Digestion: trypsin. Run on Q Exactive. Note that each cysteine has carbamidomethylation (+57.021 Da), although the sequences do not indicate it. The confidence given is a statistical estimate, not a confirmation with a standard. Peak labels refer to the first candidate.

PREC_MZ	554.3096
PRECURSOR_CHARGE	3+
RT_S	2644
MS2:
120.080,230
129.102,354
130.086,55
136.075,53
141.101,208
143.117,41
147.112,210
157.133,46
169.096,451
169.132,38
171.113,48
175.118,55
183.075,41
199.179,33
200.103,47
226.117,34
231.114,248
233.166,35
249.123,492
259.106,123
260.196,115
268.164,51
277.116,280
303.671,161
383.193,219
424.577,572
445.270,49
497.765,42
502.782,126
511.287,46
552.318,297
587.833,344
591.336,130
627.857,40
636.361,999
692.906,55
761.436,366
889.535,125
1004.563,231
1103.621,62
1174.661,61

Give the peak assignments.
636.361 (y(12)++); 424.577 (y(12)+++); 249.123 (a(2)); 169.096 (internal PA); 761.436 (y(7)); 129.102 (y(1)-H2O); 587.833 (y(11)++); 552.318 (y(10)++); 277.116 (b(2)); 1004.563 (y(9)); 120.080 (imm. F); 383.193 (internal PAVD); 147.112 (y(1)); 141.101 (internal PA-CO); 591.336 (y(5)); 502.782 (y(9)++); 889.535 (y(8)); 259.106 (b(2)-H2O); 260.196 (y(2)); 1103.621 (y(10)); 1174.661 (y(11)); 130.086 (y(1)-NH3); 692.906 (y(13)++); 268.164 (internal PAV); 445.270 (y(8)++); 171.113 (internal AV); 511.287 (internal PAVDK); 143.117 (internal AV-CO); 627.857 (y(12)-NH3++)

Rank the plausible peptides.
EFIPAVDKGITETLK (0.99)